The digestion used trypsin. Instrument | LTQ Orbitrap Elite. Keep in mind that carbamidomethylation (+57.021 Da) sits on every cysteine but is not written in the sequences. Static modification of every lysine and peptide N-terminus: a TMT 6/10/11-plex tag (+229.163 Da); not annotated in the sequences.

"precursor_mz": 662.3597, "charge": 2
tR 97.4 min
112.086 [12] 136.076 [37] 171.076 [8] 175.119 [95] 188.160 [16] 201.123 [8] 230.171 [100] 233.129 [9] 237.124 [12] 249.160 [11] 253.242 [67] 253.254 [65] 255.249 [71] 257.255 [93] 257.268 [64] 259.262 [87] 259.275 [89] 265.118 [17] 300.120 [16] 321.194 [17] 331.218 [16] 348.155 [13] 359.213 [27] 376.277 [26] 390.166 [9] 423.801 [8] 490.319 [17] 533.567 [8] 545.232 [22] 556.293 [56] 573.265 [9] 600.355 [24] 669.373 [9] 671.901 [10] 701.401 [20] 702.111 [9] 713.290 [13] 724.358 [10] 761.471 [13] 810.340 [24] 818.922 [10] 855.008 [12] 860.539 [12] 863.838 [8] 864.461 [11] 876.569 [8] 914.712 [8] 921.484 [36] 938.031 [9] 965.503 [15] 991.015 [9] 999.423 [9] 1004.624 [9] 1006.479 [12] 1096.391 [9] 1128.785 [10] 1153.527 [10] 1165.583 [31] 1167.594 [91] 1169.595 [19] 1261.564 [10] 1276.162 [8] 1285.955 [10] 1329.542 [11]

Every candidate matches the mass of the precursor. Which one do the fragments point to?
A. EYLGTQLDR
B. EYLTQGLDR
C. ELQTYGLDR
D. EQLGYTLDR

Candidate C.

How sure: 99%
Peak labels: 230.171 intact tag | 175.119 y1+ | 136.076 imm(Y) | 921.484 b6+ | 359.213 b1+ | 600.355 b3+ | 701.401 b4+ | 331.218 a1+ | 965.503 y8+ | 112.086 imm(R-NH3) | 864.461 b5+ | 724.358 y6+